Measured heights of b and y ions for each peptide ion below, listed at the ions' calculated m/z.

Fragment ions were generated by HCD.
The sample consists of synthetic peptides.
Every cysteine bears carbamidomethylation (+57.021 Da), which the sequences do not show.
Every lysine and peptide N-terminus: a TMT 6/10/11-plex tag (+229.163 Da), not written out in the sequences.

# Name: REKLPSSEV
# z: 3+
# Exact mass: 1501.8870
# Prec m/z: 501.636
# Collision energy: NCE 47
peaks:
(118.086 100) = y1
(193.639 22) = b1++
(247.129 5) = y2
(258.161 24) = b2++
(386.271 37) = b1
(436.790 40) = b3++
(493.332 38) = b4++
(515.314 66) = b2
(518.246 16) = y5
(541.858 20) = b5++
(559.319 13) = y8++
(585.374 31) = b6++
(628.890 11) = b7++
(985.656 7) = b4
//

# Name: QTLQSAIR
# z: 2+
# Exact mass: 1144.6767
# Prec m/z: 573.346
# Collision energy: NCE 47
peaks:
(175.119 100) = y1
(288.203 8) = y2
(358.229 41) = b1
(359.240 12) = y3
(446.272 10) = y4
(459.276 63) = b2
(572.361 48) = b3
(574.331 8) = y5
(687.415 11) = y6
(700.419 32) = b4
(787.451 28) = b5
(788.462 26) = y7
(858.488 9) = b6
//

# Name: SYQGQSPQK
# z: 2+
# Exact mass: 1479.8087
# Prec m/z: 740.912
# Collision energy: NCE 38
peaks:
(317.202 42) = b1
(376.276 69) = y1
(480.266 30) = b2
(504.334 13) = y2
(601.387 100) = y3
(608.324 33) = b3
(665.346 17) = b4
(688.419 45) = y4
(793.404 45) = b5
(816.478 6) = y5
(873.499 39) = y6
(880.436 43) = b6
(1001.558 9) = y7
(1105.548 13) = b8
(1164.621 12) = y8
//

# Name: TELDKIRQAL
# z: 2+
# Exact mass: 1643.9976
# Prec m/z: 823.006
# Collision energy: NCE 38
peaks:
(331.218 33) = b1
(460.260 41) = b2
(479.324 96) = y6++
(487.299 27) = y4
(523.318 7) = b5++
(573.345 10) = b3
(579.860 10) = b6++
(593.379 23) = y8++
(600.383 17) = y5
(657.901 48) = y9++
(688.371 86) = b4
(721.940 27) = b8++
(757.459 31) = b9++
(957.641 100) = y6
(1045.629 10) = b5
(1072.668 15) = y7
(1158.714 8) = b6
(1185.752 29) = y8
(1314.794 18) = y9
//

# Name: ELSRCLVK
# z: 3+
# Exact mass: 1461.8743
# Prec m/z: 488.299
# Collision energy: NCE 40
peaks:
(358.219 30) = b4++
(359.213 38) = b1
(376.276 100) = y1
(438.234 10) = b5++
(452.784 3) = y5++
(472.297 34) = b2
(475.344 79) = y2
(494.776 9) = b6++
(496.300 5) = y6++
(544.310 9) = b7++
(552.842 25) = y7++
(559.329 25) = b3
(588.428 30) = y3
(715.430 5) = b4
(748.459 25) = y4
(988.545 2) = b6
(1087.613 4) = b7
//

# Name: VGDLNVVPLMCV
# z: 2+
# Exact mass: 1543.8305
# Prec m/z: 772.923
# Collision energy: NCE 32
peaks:
(278.117 30) = y2
(329.239 2) = b1
(409.157 16) = y3
(501.287 10) = b3
(614.371 4) = b4
(619.294 45) = y5
(718.363 3) = y6
(728.414 27) = b5
(827.482 59) = b6
(926.551 100) = b7
(1023.604 1) = b8
(1136.688 12) = b9
(1267.728 8) = b10
//

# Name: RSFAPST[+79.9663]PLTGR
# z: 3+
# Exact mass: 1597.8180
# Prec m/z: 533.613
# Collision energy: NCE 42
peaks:
(175.119 50) = y1
(193.639 14) = b1++
(232.140 13) = y2
(237.155 28) = b2++
(272.166 20) = y5++
(310.690 23) = b3++
(333.188 28) = y3
(346.208 34) = b4++
(386.271 7) = b1
(394.734 39) = b5++
(438.250 16) = b6++
(446.272 26) = y4
(543.325 100) = y5
(620.372 14) = b3
(691.409 25) = b4
(788.462 1) = b5
(875.494 3) = b6
//

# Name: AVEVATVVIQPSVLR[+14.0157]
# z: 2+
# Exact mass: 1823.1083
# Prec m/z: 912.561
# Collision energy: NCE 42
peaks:
(189.135 56) = y1
(301.207 100) = b1
(302.219 9) = y2
(400.276 48) = b2
(401.287 6) = y3
(488.319 1) = y4
(529.318 83) = b3
(585.372 11) = y5
(628.387 27) = b4
(699.424 21) = b5
(713.430 3) = y6
(800.472 23) = b6
(826.515 5) = y7
(899.540 11) = b7
(925.583 5) = y8
(998.608 12) = b8
(1024.651 4) = y9
(1111.692 3) = b9
(1125.699 5) = y10
(1196.736 8) = y11
(1295.805 5) = y12
(1424.847 5) = y13
(1523.916 3) = y14
//